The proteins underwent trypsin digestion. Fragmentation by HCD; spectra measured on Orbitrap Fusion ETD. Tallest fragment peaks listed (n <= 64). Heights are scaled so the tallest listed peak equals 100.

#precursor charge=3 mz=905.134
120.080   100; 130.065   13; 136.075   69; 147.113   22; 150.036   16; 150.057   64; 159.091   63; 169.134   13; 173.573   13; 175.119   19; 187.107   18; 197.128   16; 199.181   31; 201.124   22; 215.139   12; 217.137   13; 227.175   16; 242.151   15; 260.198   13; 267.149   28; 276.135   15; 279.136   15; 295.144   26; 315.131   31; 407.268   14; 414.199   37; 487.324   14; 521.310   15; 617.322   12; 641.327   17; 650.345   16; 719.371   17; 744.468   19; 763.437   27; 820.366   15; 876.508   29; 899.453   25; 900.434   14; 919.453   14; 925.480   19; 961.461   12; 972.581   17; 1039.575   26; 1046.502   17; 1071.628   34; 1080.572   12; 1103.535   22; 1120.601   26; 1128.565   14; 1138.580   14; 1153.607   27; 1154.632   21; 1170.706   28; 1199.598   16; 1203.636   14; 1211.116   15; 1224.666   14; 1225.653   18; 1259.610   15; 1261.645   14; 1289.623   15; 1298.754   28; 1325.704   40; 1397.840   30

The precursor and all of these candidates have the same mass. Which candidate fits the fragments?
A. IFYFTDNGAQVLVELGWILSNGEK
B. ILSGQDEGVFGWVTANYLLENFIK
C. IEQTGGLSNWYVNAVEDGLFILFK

Option: B; peptide: ILSGQDEGVFGWVTANYLLENFIK. In terms of matched b and y ions, the counts are 1 for A, 16 for B and 3 for C.

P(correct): 0.99
Identified fragments:
147.113: y1+
260.198: y2+
407.268: y3+
521.310: y4+
650.345: y5+
763.437: y6+
876.508: y7+
1039.575: y8+
1153.607: y9+
1224.666: y10+
1325.704: y11+
227.175: b2+
899.453: b9+
1046.502: b10+
1103.535: b11+
1289.623: b12+
199.181: a2+
201.124: internal LS
120.080: imm(F)
136.075: imm(Y)
159.091: imm(W)
Likely co-fragmented peptide: DAQVVQVVLDGLSNILK, 2+, precursor 906.02. Ions: b3+ 315.131, b4+ 414.199, y4+ 487.324, b6+ 641.327, y11+ 1170.706, y13+ 1397.840